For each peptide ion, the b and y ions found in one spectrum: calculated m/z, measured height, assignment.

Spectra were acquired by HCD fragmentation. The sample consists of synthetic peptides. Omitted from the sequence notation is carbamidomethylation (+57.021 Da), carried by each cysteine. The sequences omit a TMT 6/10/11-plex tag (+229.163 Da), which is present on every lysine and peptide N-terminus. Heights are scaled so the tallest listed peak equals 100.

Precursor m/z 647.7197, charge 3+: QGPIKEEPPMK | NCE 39
302.688 8 y3^2+
351.215 13 y4^2+
358.229 34 b1
376.276 38 y1
415.250 17 b2
491.826 18 b5^2+
507.316 9 y2
556.347 27 b6^2+
604.369 42 y3
620.869 55 b7^2+
625.387 9 b4
658.886 10 y7^2+
669.395 15 b8^2+
701.422 100 y4
783.442 3 b10^2+
792.465 20 y10^2+
830.464 10 y5
959.507 7 y6
1111.688 4 b6
1240.730 5 b7

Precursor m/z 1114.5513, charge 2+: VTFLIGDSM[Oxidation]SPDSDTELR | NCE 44
175.119 71 y1
288.203 85 y2
329.239 84 b1
417.246 14 y3
430.286 100 b2
518.293 86 y4
577.355 91 b3
633.320 12 y5
690.439 69 b4
720.352 70 y6
803.523 17 b5
835.379 3 y7
860.544 8 b6
932.432 24 y8
975.571 15 b7
1019.464 8 y9
1062.603 6 b8

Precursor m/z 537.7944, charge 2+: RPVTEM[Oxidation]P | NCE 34
116.071 31 y1
263.106 7 y2
342.224 7 b4^2+
386.271 9 b1
406.745 100 b5^2+
480.263 74 b6^2+
582.393 4 b3
683.440 3 b4
689.317 2 y6
812.483 22 b5
959.518 8 b6

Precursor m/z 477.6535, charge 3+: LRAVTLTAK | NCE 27
224.160 4 y2^2+
250.181 18 b2^2+
274.684 24 y3^2+
285.700 13 b3^2+
331.226 6 y4^2+
335.234 16 b4^2+
343.254 2 b1
376.276 65 y1
385.758 47 b5^2+
442.300 64 b6^2+
447.313 94 y2
492.824 68 b7^2+
528.342 24 b8^2+
548.361 100 y3
661.445 17 y4
669.461 2 b4
762.492 8 y5
770.509 5 b5
861.561 3 y6
883.593 5 b6
932.598 4 y7

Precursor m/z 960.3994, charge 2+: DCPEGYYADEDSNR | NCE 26
175.119 16 y1
289.162 3 y2
345.197 61 b1
376.194 100 y3
491.221 20 y4
505.228 46 b2
602.281 4 b3
620.263 94 y5
731.323 37 b4
735.290 7 y6
788.345 14 b5
806.328 9 y7
969.391 14 y8
1114.471 14 b7
1132.454 7 y9
1185.508 14 b8
1189.476 34 y10
1300.535 69 b9
1415.571 42 y12
1429.578 13 b10
1544.605 56 b11
1575.602 35 y13

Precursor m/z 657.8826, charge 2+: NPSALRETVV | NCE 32
118.086 2 y1
217.155 8 y2
344.213 100 b1
434.764 19 b6^2+
441.266 2 b2
486.280 2 y9^2+
499.285 13 b7^2+
528.298 6 b3
549.809 16 b8^2+
599.335 54 b4
603.346 3 y5
712.419 14 b5
716.430 2 y6
787.467 3 y7
874.499 3 y8
971.552 73 y9

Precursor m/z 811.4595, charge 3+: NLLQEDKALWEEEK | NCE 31
344.213 33 b1
376.276 67 y1
457.297 33 b2
634.361 33 y3
685.906 67 b8^2+
742.448 100 b9^2+
745.935 100 y8^2+
763.404 33 y4
803.448 67 y9^2+
942.509 100 b6
949.483 67 y5

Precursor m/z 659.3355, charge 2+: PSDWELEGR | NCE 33
175.119 23 y1
232.140 100 y2
361.183 4 y3
414.255 6 b2
474.267 25 y4
529.282 82 b3
603.310 3 y5
715.361 8 b4
789.389 49 y6
844.404 27 b5
904.416 2 y7
957.488 11 b6
991.448 3 y8
1086.531 20 b7
1143.552 8 b8

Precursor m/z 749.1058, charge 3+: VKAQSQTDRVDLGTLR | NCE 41
175.119 80 y1
288.203 8 y2
329.239 18 b1
343.752 5 b2^2+
379.270 5 b3^2+
389.251 3 y3
443.300 13 b4^2+
446.272 7 y4
465.280 26 y8^2+
486.816 4 b5^2+
550.845 8 b6^2+
559.356 100 y5
601.369 4 b7^2+
658.882 16 b8^2+
674.383 8 y6
680.863 1 y12^2+
686.497 8 b2
736.933 9 b9^2+
757.534 3 b3
773.452 11 y7
780.410 2 y14^2+
843.981 23 b11^2+
929.033 3 b13^2+
929.553 7 y8
959.039 3 y15^2+
972.624 2 b5
979.557 3 b14^2+
1036.099 17 b15^2+
1044.580 18 y9
1100.683 2 b6
1316.757 4 b8